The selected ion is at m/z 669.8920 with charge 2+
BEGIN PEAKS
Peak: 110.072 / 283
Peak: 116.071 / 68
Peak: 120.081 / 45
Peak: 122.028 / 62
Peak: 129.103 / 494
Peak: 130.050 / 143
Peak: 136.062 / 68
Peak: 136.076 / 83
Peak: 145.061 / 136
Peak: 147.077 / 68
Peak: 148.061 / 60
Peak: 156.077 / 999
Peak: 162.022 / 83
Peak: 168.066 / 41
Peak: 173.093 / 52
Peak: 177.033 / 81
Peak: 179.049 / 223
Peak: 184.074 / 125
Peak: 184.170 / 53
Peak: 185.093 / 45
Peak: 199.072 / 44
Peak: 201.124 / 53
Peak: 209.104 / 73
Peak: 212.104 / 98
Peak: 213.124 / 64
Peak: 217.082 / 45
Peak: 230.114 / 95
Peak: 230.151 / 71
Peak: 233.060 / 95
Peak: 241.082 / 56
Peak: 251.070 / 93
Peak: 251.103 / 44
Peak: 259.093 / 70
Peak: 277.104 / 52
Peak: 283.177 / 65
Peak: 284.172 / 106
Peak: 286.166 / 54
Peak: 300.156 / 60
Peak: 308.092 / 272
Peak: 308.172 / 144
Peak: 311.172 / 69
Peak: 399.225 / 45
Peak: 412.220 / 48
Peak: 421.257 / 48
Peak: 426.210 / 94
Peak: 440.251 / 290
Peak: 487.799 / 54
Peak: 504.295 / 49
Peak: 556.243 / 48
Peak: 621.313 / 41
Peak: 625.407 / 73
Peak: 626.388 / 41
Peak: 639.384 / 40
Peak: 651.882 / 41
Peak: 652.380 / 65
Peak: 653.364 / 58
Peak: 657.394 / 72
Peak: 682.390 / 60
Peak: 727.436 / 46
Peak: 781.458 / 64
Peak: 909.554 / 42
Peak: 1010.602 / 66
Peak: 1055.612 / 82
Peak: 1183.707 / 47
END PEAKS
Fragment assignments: 156.077 (y1) | 284.172 (y2) | 682.390 (y6) | 781.458 (y7) | 909.554 (y8) | 1010.602 (y9) | 230.114 (b3) | 657.394 (b7) | 1055.612 (b11) | 1183.707 (b12) | 212.104 (b3-H2O) | 311.172 (b4-H2O) | 412.220 (b5-H2O) | 639.384 (b7-H2O) | 300.156 (int. GEL) | 399.225 (int. VGEL) | 110.072 (imm(H))
What it could be:
#1 AGTVTKVGELVKH	very high, 99%
Elemental formula: C59H103N17O18
Mass error: +2.1 ppm
Share of listed intensity explained: 35%
Bond coverage: 7 of 12
Source protein: Sorbitol dehydrogenase (Sord, Q64442)
Protein positions: 73-85

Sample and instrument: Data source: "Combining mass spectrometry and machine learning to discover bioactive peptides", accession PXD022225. Sample organism: Mus musculus. Experimental condition: material: liver; strain: C57BL/KS; genotype: Lepr db/+; health: lean control; time: age 15 weeks. Keep in mind that nobody digested this sample with a protease before measuring it. MS/MS fragmentation: HCD.